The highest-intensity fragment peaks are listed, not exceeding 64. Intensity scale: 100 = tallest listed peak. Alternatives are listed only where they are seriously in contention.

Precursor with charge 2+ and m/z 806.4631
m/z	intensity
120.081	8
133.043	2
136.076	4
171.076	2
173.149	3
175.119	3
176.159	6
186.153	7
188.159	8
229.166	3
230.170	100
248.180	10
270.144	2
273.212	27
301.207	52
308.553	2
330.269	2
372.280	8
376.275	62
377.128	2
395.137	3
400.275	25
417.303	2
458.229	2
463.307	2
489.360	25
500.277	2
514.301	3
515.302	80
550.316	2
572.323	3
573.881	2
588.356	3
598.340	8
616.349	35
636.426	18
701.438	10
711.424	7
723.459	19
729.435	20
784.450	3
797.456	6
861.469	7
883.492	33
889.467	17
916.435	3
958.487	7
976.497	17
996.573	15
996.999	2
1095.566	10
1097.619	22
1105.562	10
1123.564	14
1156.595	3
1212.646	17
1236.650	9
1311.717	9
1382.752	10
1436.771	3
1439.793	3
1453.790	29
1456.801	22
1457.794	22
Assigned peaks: 376.275: y1+ +K[+229.1629], 489.360: y2+ +L, 636.426: y3+ +F, 723.459: y4+ +S, 883.492: y5+ +C[+57.0215], 996.573: y6+ +I, 1097.619: y7+ +T, 1212.646: y8+ +D, 1311.717: y9+ +V, 301.207: b1+ +[+229.1629]-A, 400.275: b2+ +V, 515.302: b3+ +D, 616.349: b4+ +T, 729.435: b5+ +I, 889.467: b6+ +C[+57.0215], 976.497: b7+ +S, 1123.564: b8+ +F, 1236.650: b9+ +L, 598.340: b4-H2O+, 711.424: b5-H2O+, 958.487: b7-H2O+, 1105.562: b8-H2O+, 273.212: a1+, 372.280: a2+, 588.356: a4+, 701.438: a5+, 861.469: a6+, 1095.566: a8+, 797.456: precursor-H2O++, 377.128: int(C[+57.0215]SF-H2O), 395.137: int(C[+57.0215]SF), 120.081: imm(F), 133.043: imm(C(cam)), 230.170: whole tag
Peptide call: [+229.1629]-AVDTIC[+57.0215]SFLK[+229.1629]
Confidence in the match: 0.99
Theoretical neutral mass: 1610.9108 Da | Cleavages seen: 9 of 9 | Protein match: 2'-5'-oligoadenylate synthase 3 (OAS3, Q9Y6K5) | Protein's organism: Homo sapiens | Precursor neutral mass: 1610.912 Da

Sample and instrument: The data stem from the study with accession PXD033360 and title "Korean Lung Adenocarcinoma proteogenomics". Taxon: Homo sapiens. Conditions of this sample: material: lung tissue; clinical group: never-smoker lung adenocarcinoma without EGFR or ALK alteration; extract: tryptic peptides, high-pH reversed-phase fraction, global proteome; fraction: 12. Peptides were generated by digestion with trypsin. The mass spectrometer used was Q Exactive, with HCD as the fragmentation method.